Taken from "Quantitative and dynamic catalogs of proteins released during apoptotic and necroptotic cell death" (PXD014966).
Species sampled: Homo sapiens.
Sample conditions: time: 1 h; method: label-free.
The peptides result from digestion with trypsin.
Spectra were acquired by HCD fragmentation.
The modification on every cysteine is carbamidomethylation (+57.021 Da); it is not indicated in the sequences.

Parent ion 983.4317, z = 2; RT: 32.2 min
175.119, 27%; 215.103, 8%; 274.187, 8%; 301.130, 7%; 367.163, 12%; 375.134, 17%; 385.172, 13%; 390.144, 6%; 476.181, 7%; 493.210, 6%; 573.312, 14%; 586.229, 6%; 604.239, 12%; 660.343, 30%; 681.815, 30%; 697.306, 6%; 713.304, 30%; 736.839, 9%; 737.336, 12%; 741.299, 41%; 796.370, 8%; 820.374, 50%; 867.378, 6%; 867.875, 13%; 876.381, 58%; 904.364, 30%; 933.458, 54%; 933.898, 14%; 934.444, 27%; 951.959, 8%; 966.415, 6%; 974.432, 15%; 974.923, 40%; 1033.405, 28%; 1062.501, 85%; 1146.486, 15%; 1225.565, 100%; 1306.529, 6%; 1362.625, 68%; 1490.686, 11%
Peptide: VDCTQHYELCSGNQVR
Estimated confidence: confident
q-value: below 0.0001
Measured neutral mass: 1964.849 Da
Ion assignments: 175.119 = y1, 215.103 = b2, 274.187 = y2, 301.130 = internal-HY, 375.134 = b3, 390.144 = internal-CTQ, 476.181 = b4, 573.312 = y5, 586.229 = b5-H2O, 604.239 = b5, 660.343 = y6, 681.815 = y11++, 713.304 = a6, 736.839 = y12-H2O++, 737.336 = y12-NH3++, 741.299 = b6, 796.370 = y13++, 820.374 = y7, 867.378 = y14-H2O++, 867.875 = y14-NH3++, 876.381 = y14++, 904.364 = b7, 933.458 = y8, 933.898 = y15++, 974.432 = precursor-H2O++, 974.923 = precursor-NH3++, 1033.405 = b8, 1062.501 = y9, 1146.486 = b9, 1225.565 = y10, 1306.529 = b10, 1362.625 = y11, 1490.686 = y12